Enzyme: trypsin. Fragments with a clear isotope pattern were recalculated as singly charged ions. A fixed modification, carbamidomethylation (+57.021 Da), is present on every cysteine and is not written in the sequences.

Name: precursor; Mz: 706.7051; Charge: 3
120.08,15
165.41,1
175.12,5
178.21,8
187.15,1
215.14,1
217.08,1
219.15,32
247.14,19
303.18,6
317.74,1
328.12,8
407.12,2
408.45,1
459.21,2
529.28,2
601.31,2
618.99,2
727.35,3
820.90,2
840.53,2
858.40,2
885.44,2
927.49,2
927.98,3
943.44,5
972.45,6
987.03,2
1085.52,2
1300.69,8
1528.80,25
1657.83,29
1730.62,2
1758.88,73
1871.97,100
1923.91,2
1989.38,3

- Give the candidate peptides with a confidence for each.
  1. FVLTEDLVQIGMSRPEQR, probability 99%

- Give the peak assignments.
  1871.97 [y16]; 1758.88 [y15]; 219.15 [a2]; 1657.83 [y14]; 1528.80 [y13]; 247.14 [b2]; 120.08 [immonium F]; 1300.69 [y11]; 303.18 [y2]; 943.44 [y8-17]; 175.12 [y1]; 927.98 [y16-17(2+)]; 529.28 [y4]; 885.44 [y7-18]; 601.31 [y10(2+)]; 459.21 [LTED internal]; 820.90 [y14-17(2+)]; 215.14 [LT internal]; 187.15 [LT-28 internal]

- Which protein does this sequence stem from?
  non-specific protein-tyrosine kinase (LOC113495638, A0A7E5VPK7, Trichoplusia ni), residues 46 to 63.

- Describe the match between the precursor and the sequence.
  The calculated m/z equals 706.7053; accordingly, the error equals -0.2 ppm.

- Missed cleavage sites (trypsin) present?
  No, none.